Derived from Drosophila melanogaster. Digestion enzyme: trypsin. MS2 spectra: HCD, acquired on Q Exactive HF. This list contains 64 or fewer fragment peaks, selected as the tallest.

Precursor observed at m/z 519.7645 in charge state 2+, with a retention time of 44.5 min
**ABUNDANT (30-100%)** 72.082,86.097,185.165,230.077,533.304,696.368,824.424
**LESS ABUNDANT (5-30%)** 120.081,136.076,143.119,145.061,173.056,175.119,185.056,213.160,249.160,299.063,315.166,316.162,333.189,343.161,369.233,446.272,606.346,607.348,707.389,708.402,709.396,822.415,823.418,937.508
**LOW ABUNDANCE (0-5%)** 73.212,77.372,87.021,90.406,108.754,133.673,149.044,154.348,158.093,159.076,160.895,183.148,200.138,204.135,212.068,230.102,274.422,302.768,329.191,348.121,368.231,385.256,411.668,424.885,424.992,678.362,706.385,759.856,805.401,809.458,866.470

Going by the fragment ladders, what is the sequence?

The precursor ion (m/z 519.7645, charge 2+) has a neutral mass of 1037.514 Da.

With water plus a proton (19.018) as the starting point, the y ladder from the C-terminus reads:
y1 175.119: +156.101 = R
y3 333.189: +158.070 = a gap that may be A + S, or G + T (this step gives no order)
y4 446.272: +113.083 = L/I
y5 533.304: +87.032 = S
y6 696.368: +163.064 = Y
y7 809.458: +113.090 = L/I
y8 866.470: +57.012 = G
Between the last y ion and the whole peptide (MH+): 172.05 = a gap that may be D + G (this step gives no order)

For the b series, read from the N-terminus and start from a proton (1.007):
b2 173.056: +172.049 = a gap that may be D + G (this step gives no order)
b3 230.077: +57.021 = G
b4 343.161: +113.084 = L/I

That gives <gap 172.049>GLYSL<gap 158.070>R; these steps do not settle the rest. L stands for leucine or isoleucine, which have the same mass.

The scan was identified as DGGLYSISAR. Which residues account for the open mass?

172.049 Da is DG, whose residues add up to 172.048.
158.070 Da is SA, whose residues add up to 158.069.
Its calculated mass is 1037.514 Da, and the precursor gives 1037.514.

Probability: 0.99
Assignments: {"immonium L/I": 86.097, "immonium Y": 136.076, "a_2": 145.061, "y_1-NH3": 158.093, "internal SA": 159.076, "b_2": 173.056, "y_1": 175.119, "b_3-H2O": 212.068, "b_3": 230.077, "a_4": 315.166, "y_3-NH3": 316.162, "y_3": 333.189, "b_4": 343.161, "y_4": 446.272, "y_5": 533.304, "y_6-H2O": 678.362, "y_6": 696.368, "y_7": 809.458, "y_8": 866.470}